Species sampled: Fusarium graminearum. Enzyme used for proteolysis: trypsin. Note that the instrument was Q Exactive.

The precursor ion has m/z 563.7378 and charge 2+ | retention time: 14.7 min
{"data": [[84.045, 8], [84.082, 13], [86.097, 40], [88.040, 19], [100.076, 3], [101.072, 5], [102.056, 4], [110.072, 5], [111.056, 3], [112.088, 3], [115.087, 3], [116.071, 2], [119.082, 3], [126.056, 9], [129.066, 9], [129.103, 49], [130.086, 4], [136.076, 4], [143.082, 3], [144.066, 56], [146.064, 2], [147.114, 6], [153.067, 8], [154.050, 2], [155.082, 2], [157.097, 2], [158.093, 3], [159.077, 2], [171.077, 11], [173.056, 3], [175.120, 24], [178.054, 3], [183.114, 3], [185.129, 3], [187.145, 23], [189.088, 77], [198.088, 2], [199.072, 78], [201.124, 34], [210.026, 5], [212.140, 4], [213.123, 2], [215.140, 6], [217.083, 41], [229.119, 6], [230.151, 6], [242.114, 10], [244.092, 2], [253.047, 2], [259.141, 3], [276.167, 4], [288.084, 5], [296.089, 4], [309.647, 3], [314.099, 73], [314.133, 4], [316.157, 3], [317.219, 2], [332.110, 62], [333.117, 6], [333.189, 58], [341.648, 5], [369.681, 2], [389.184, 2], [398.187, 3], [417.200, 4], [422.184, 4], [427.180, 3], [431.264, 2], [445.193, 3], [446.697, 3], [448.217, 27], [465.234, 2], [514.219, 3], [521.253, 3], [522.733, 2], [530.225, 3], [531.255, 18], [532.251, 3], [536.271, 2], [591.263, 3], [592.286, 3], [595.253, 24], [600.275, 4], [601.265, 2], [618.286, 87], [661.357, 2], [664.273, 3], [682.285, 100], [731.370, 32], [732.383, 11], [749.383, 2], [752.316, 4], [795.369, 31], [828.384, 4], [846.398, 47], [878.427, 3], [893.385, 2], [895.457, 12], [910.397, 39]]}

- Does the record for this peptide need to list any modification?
  Yes. To be listed: oxidation on M6.

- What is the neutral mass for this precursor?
  The expression (m/z − 1.00728) × 2 evaluates to 1125.461 Da.

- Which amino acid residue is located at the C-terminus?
  Arginine, written R.

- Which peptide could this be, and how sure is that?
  {"DTDLSM[Oxidation]DGTR": "firm, 99%"}

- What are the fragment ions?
  immonium L/I (86.097) | a1 (88.040) | immonium R-NH3 (112.088) | y1-NH3 (158.093) | int(GT) (159.077) | int(DG) (173.056) | y1 (175.120) | int(LS-H2O) (183.114) | a2 (189.088) | b2-H2O (199.072) | int(LS) (201.124) | b2 (217.083) | int(DL) (229.119) | y2-NH3 (259.141) | y2 (276.167) | y6-CH4SO²⁺ (309.647) | b3-H2O (314.099) | b3 (332.110) | y3 (333.189) | y6²⁺ (341.648) | y7-H2O²⁺ (389.184) | y7²⁺ (398.187) | a4 (417.200) | b4-H2O (427.180) | b4 (445.193) | y8-H2O²⁺ (446.697) | y4 (448.217) | b5-H2O (514.219) | y5-CH4SO (531.255) | y5 (595.253) | y6-CH4SO (618.286) | y6-H2O (664.273) | y6 (682.285) | y7-CH4SO (731.370) | y7 (795.369) | y8-CH4SO (846.398) | y8 (910.397)

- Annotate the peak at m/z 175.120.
  Peak at m/z 175.120, assigned y1: the last residue (R), charge 1+.

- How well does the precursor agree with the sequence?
  The error is +0.2 ppm, given a calculated m/z of 563.7377.

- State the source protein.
  NAD-dependent epimerase/dehydratase domain-containing protein (FUG_LOCUS257649, A0A2H3FTY9, Gibberella zeae), residues 333 to 342.

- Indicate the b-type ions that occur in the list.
  b2, b3 and b4.